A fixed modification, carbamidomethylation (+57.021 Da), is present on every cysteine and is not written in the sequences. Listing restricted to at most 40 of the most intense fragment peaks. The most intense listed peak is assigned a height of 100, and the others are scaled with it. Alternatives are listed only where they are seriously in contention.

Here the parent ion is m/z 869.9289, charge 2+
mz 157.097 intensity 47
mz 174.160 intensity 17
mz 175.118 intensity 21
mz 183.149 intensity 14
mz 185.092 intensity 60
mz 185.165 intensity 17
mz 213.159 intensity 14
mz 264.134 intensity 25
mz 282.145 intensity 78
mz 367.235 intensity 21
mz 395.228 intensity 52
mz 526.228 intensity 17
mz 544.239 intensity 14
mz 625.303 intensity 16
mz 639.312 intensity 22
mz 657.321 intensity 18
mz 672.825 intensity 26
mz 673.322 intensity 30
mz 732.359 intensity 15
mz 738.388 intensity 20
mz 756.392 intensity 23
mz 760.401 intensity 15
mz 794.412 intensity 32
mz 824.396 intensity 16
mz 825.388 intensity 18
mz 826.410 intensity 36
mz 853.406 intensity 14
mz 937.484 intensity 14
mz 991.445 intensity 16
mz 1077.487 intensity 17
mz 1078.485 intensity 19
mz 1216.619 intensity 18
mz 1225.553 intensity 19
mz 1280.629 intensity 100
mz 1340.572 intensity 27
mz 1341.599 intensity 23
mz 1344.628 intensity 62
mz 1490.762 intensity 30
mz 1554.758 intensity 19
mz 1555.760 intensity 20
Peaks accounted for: 157.097 is a2 | 175.118 is y1 | 185.092 is b2 | 264.134 is b3-H2O | 282.145 is b3 | 367.235 is a4 | 395.228 is b4 | 672.825 is y11++ | 673.322 is y11++ 13C | 794.412 is y14-CH4SO++ | 824.396 is y7 | 826.410 is y14++ | 937.484 is y8 | 1280.629 is y11-CH4SO | 1344.628 is y11 | 1490.762 is y13-CH4SO | 1554.758 is y13 | 1555.760 is y13 13C
Possible identities:
1) SPPLPYM(+15.99)LSSM(+15.99)LQSR [99%]
PTMs: oxidation on M7 and oxidation on M11; Formula: C75H123N19O24S2; Theoretical neutral mass: 1737.8430 Da; Mass error: +0.2 ppm; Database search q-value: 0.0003; Precursor neutral mass: 1737.843 Da; Order taken from the database: P5-M7, S9-S14

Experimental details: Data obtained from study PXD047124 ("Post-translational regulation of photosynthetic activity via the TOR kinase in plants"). Species sampled: Nicotiana benthamiana. Experimental condition: material: leaf; treatment: biotin labelling; time: 30 min; extract: streptavidin enrichment of biotinylated proteins. The protease here was trypsin. The spectra come from Q Exactive, and fragmentation was by HCD.